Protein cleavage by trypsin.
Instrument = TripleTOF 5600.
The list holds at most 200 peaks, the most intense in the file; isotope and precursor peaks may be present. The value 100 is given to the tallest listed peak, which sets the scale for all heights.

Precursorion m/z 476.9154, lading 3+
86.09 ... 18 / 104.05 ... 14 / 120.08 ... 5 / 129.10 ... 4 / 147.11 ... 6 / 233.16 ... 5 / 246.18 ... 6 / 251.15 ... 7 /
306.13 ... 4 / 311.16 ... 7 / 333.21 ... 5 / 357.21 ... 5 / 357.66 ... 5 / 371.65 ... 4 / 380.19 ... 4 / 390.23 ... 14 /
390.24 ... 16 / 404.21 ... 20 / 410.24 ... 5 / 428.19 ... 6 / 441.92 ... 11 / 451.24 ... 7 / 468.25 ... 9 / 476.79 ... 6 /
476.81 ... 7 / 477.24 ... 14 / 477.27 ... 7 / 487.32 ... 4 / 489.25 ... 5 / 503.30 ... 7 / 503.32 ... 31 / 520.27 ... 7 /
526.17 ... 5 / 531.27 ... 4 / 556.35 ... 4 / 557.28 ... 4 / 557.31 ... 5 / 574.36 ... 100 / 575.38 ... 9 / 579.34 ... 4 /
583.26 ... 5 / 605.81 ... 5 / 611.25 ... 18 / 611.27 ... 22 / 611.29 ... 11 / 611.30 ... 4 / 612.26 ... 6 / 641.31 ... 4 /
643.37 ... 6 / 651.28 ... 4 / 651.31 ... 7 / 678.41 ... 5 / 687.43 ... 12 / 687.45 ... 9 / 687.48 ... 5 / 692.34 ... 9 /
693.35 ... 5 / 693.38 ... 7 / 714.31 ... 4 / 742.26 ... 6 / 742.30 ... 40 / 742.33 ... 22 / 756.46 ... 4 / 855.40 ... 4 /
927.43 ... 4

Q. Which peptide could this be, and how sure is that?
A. IHEAC[+57.0215]MLALGSVK [99%]

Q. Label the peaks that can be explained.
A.
147.11 y1 +K
246.18 y2 +V
333.21 y3 +S
503.32 y5 +LG
574.36 y6 +A
687.45 y7 +L
251.15 b2 +IH
380.19 b3 +E
611.27 b5 +AC[+57.0215]
306.13 b5^2+
742.30 b6 +M
371.65 b6^2+
855.40 b7 +L
428.19 b7^2+
556.35 y6-H2O
583.26 a5
86.09 imm L/I
104.05 imm M